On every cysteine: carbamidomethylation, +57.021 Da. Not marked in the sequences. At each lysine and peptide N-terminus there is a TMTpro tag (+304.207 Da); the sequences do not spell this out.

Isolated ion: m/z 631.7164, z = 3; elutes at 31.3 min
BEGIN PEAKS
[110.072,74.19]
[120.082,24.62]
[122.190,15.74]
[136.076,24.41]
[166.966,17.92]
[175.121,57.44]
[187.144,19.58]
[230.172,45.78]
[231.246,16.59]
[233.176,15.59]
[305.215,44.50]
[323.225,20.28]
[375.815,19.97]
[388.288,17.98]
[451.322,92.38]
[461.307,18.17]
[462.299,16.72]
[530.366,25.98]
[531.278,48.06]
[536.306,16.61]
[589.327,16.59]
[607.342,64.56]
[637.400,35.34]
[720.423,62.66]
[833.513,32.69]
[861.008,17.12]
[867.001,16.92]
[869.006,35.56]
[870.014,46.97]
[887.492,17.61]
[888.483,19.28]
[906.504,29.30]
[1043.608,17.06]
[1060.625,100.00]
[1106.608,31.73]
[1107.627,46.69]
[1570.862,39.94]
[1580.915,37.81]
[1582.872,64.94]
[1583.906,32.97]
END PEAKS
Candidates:
* SSGALLPKPQMR (confident)
Modifications: only the fixed ones | Calculated mass: 1892.1163 Da | Precursor mass error: +5.9 ppm | Matched intensity: 33% | Bonds covered: 6 of 11 | Protein: Cytochrome c oxidase subunit 6C (Cox6c, Q9CPQ1) | Organism: Mus musculus | Order taken from the database: S1-G3, P7-K8, P9-M11
Fragment assignments:
BEGIN PEAKS
[110.072,74.19] unknown
[120.082,24.62] unknown
[122.190,15.74] unknown
[136.076,24.41] unknown
[166.966,17.92] unknown
[175.121,57.44] y1
[187.144,19.58] unknown
[230.172,45.78] unknown
[231.246,16.59] unknown
[233.176,15.59] unknown
[305.215,44.50] intact tag
[323.225,20.28] unknown
[375.815,19.97] unknown
[388.288,17.98] unknown
[451.322,92.38] unknown
[461.307,18.17] unknown
[462.299,16.72] unknown
[530.366,25.98] unknown
[531.278,48.06] y4
[536.306,16.61] b3
[589.327,16.59] b4-H2O
[607.342,64.56] b4
[637.400,35.34] unknown
[720.423,62.66] b5
[833.513,32.69] b6
[861.008,17.12] unknown
[867.001,16.92] unknown
[869.006,35.56] unknown
[870.014,46.97] unknown
[887.492,17.61] unknown
[888.483,19.28] unknown
[906.504,29.30] unknown
[1043.608,17.06] y6-NH3
[1060.625,100.00] y6
[1106.608,31.73] unknown
[1107.627,46.69] unknown
[1570.862,39.94] unknown
[1580.915,37.81] unknown
[1582.872,64.94] unknown
[1583.906,32.97] unknown
END PEAKS

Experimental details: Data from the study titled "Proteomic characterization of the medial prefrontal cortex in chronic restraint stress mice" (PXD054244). The specimen is from Mus musculus. Sample details: material: medial prefrontal cortex. Digestion was done with trypsin. Instrument: Orbitrap Fusion Lumos.